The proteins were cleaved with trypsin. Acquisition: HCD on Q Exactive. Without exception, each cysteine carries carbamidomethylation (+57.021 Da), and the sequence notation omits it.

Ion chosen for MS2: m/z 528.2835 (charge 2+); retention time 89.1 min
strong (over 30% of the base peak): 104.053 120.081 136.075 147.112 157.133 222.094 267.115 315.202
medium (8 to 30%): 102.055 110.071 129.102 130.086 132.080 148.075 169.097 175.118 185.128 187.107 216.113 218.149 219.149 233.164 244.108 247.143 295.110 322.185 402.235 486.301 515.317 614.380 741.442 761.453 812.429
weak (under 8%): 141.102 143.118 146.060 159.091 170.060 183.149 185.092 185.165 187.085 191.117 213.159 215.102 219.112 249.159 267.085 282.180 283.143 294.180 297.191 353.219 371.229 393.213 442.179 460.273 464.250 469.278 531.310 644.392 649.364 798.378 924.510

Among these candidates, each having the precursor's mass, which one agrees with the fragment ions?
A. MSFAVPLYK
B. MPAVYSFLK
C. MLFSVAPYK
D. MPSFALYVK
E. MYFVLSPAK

E, peptide MYFVLSPAK. Matching the b and y ions to the spectrum gives 2 for A, 2 for B, 2 for C, 3 for D and 10 for E.

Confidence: 0.99
Assigned peaks:
a(2) 267.115
immonium Y 136.075
y(3) 315.202
immonium F 120.081
y(1) 147.112
immonium M 104.053
y(1)-H2O 129.102
y(4) 402.235
b(2) 295.110
y(7) 761.453
internal-FV-CO 219.149
y(5) 515.317
y(1)-NH3 130.086
y(6) 614.380
internal-FV 247.143
internal-PA 169.097
y(2) 218.149
internal-PA-CO 141.102
y(8) 924.510
y(5)-H2O++ 249.159
y(3)-H2O 297.191
internal-SP 185.092
internal-VL-CO 185.165
internal-VL 213.159
b(3) 442.179